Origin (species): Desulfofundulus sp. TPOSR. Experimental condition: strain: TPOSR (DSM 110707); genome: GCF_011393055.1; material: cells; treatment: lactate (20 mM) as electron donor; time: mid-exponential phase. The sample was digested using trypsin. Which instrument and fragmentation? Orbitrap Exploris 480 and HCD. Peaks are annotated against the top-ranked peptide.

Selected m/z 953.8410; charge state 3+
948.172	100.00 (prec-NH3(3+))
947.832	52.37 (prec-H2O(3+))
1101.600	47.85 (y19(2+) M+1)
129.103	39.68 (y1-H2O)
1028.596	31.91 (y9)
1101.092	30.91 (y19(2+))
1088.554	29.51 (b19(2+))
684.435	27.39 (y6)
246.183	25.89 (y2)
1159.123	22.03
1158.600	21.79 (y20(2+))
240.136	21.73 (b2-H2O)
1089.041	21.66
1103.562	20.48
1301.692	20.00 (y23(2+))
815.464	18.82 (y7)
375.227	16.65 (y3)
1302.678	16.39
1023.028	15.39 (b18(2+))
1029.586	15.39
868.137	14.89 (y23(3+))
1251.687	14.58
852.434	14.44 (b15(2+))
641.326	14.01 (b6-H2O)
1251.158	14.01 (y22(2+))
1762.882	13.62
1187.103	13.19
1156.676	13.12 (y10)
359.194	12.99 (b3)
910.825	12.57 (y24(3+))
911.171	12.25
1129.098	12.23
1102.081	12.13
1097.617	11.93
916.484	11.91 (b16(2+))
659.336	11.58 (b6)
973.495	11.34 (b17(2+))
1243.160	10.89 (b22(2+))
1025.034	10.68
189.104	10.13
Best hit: EKTGKDPLEVFEQAMKNVMPVLEVK, probability 0.90
Chemical formula: C127H211N31O39S2
Monoisotopic mass: 2858.4922 Da
Mass error: +3.1 ppm
Share of listed intensity explained: 76%
Protein match: Small ribosomal subunit protein uS7 (rpsG, A0A1M6LYQ8)
Residues: 52-76
Observed mass: 2858.501 Da